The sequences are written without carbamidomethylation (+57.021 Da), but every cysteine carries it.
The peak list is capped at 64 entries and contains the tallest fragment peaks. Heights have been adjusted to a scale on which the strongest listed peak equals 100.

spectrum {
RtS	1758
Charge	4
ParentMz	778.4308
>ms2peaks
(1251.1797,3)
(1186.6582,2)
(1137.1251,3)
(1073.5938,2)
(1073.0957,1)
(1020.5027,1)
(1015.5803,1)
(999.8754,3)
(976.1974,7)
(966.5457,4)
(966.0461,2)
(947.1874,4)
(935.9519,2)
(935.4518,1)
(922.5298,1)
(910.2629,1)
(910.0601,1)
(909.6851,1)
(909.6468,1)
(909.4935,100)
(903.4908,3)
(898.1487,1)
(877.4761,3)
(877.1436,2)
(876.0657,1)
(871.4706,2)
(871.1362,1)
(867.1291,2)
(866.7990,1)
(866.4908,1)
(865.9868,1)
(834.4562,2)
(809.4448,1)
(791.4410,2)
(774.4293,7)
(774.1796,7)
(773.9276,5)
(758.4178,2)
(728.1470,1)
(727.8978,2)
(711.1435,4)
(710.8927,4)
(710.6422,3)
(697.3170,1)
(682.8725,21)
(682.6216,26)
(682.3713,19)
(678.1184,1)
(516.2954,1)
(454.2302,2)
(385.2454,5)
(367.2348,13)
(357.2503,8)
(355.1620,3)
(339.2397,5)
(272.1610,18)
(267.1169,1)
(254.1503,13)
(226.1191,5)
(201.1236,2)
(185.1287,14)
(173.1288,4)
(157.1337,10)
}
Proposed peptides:
- IASLPQEVQDVSLLEKITDKEAAERLSK (99%)
Formula: C135H232N36O47
Theoretical neutral mass: 3109.6871 Da
Error: +2.3 ppm
Bond coverage: 16 of 27
Source protein: Regulation of nuclear pre-mRNA domain-containing protein 1B (RPRD1B, Q9NQG5)
Residues: 201-228
Organism: Homo sapiens
Observed mass: 3109.694 Da
Residues whose order the peaks leave open: E15-D19, E21-K28
Identified fragments:
y_8: 903.49
y_9 2+: 516.30
y_14 2+: 809.44
y_15 2+: 865.99
y_16 2+: 922.53
y_17 2+: 966.05
y_18 2+: 1015.58
y_19 2+: 1073.10
y_20 2+: 1137.13
y_20 3+: 758.42
y_21 2+: 1186.66
y_21 3+: 791.44
y_22 2+: 1251.18
y_22 3+: 834.46
y_23 3+: 877.14
y_24 3+: 909.49
y_25 3+: 947.19
y_25 4+: 710.64
y_26 3+: 976.20
y_27 3+: 999.88
b_2: 185.13
b_3: 272.16
b_4: 385.25
b_3-H2O: 254.15
b_4-H2O: 367.23
a_2: 157.13
a_4: 357.25
precursor-H2O 4+: 773.93
precursor-NH3 4+: 774.18
internal SL-CO: 173.13
internal SL: 201.12
internal PQ: 226.12
internal PQE: 355.16
internal PQEV: 454.23
internal PQEVQD: 697.32
y_25 4+ M+1: 710.89
y_25 4+ M+2: 711.14
precursor-NH3 4+ M+1: 774.43
y_15 2+ M+1: 866.49
y_23 3+ M+1: 877.48
y_17 2+ M+1: 966.55
y_19 2+ M+1: 1073.59

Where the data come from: The origin of the sample is Homo sapiens. The sample: clinical group: histologically normal; time: fetal; material: ovary; extract: basic reversed-phase peptide fractionation; method: basic reversed-phase fractionation, LTQ Orbitrap Velos; fraction: 20. The enzyme used for digestion was trypsin. Precursors were fragmented using HCD.